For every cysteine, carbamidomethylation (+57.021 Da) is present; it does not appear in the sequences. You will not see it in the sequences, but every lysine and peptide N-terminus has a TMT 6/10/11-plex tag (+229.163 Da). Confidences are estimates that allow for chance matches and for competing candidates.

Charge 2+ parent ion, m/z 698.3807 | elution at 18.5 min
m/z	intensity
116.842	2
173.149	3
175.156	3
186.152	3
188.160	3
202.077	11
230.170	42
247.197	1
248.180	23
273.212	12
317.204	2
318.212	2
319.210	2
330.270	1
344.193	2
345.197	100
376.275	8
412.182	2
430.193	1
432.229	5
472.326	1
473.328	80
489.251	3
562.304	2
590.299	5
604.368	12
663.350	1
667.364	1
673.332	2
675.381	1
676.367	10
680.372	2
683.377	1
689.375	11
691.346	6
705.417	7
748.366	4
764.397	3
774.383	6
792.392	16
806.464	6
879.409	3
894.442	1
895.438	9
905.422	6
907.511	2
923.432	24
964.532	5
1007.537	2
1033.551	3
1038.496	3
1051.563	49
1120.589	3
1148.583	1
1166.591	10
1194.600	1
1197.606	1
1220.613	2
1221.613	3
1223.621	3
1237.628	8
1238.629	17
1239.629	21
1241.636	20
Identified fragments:
345.197,b1
473.328,y2
1051.563,y8
230.170,tag ion
923.432,b7
792.392,b6
604.368,y3
689.375,precursor-H2O++
895.438,a7
376.275,y1
705.417,y4
905.422,b7-H2O
806.464,y5
774.383,b6-H2O
691.346,b5
590.299,b4
432.229,b2
964.532,y7
764.397,a6
1033.551,y8-H2O
489.251,b3
673.332,b5-H2O
907.511,y6
317.204,a1
562.304,a4
663.350,a5
Sequence: N(+0.98)SGTTTMPK (confident)
Elemental formula: C53[13C]8H104N12[15N]2O20S
Calculated mass: 1394.7481 Da
Error: -0.9 ppm
Bond coverage: 8 of 8
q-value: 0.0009
Source protein: Dipeptidyl-peptidase (EU348_18435, A0A411DRR5)
Location: 722-730

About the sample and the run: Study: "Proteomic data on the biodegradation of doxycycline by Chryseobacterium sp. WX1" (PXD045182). The sample comes from Chryseobacterium sp. P567. Experimental condition: strain: WX1; material: cells; time: 24 h; medium: doxycycline degradation medium. Digestion of the proteins employed trypsin. Instrument: Orbitrap Exploris 480; fragmentation: HCD.